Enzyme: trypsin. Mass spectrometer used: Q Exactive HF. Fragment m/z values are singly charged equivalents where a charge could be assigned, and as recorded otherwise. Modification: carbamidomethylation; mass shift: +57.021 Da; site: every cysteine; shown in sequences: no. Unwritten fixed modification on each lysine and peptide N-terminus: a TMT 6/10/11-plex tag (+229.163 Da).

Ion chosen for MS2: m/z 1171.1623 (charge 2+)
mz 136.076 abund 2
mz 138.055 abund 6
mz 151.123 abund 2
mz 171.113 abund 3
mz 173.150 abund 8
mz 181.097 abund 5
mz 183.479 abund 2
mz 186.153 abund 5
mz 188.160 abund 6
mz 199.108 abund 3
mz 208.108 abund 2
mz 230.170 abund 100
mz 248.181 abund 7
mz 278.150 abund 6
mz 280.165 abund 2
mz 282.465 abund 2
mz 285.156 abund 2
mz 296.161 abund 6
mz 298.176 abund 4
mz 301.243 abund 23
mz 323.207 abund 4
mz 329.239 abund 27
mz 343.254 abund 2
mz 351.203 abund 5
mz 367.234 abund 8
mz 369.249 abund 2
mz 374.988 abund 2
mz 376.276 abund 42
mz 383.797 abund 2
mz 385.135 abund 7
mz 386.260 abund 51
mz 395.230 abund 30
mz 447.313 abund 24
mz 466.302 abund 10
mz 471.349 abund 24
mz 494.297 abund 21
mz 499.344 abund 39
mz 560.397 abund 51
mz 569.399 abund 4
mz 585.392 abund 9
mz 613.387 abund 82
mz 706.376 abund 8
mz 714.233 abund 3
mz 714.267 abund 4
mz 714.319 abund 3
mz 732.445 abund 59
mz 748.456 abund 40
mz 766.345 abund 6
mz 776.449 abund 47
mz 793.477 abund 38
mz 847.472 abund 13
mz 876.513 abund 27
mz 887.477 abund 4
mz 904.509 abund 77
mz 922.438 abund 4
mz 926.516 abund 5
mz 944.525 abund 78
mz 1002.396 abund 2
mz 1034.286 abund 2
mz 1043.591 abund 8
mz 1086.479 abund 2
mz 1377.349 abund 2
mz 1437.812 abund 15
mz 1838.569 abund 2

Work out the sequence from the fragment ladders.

Precursor m/z = 1171.1623, charge = 2+, neutral mass = 2340.310 Da.

The y ladder begins at 19.018 (water plus a proton) and is read from the C-terminus:
y1 376.276: +357.258 = K(+229.16)
y2 447.313: +71.037 = A
y3 560.397: +113.084 = L/I
y5 732.445: +172.048 = maybe D + G; order not shown
y6 847.472: +115.027 = maybe D
y7 944.525: +97.053 = P
y8 1043.591: +99.066 = V
y 1437.812: +394.221 = a stretch that the mass alone does not identify
From the last y ion to the intact peptide (MH+): 903.51 = a stretch that the mass alone does not identify

b series, N-terminal residue first, counted from a proton (1.007):
b1 329.239: +328.232 = V with the terminal +229.16
b2 386.260: +57.021 = G
b3 499.344: +113.084 = L/I
b4 613.387: +114.043 = N
b5 776.449: +163.062 = Y
b6 904.509: +128.060 = Q

These steps get as far as VGLNYQ[394.221]VP[115.027][172.048]LAK, leaving the gaps open. L is written for L/I.

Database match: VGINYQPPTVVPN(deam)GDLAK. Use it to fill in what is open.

- PPTV: calculated 394.222, observed 394.221
- N(deam): calculated 115.027, observed 115.027
- GD: calculated 172.048, observed 172.048
Calculated mass 2340.309 Da; observed 2340.310 Da.

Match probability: 0.99
Peak assignments:
cleaved tag: 230.170
b4: 613.387
y7: 944.525
b6: 904.509
y5: 732.445
y3: 560.397
b2: 386.260
b5: 776.449
y1: 376.276
a5: 748.456
b3: 499.344
int. PPTV: 395.230
a6: 876.513
b1: 329.239
a3: 471.349
y2: 447.313
a1: 301.243
int. PPTVV: 494.297
y12: 1437.812
y6: 847.472
a4: 585.392
y8: 1043.591
int. PN(deam)GD: 385.135
int. PPT: 296.161
int. PPT-H2O: 278.150
y7-H2O: 926.516
int. PT-H2O: 181.097
int. PTV: 298.176
b6-NH3: 887.477
int. PT: 199.108
int. GI: 171.113
int. PTV-H2O: 280.165
int. GIN: 285.156
imm. Y: 136.076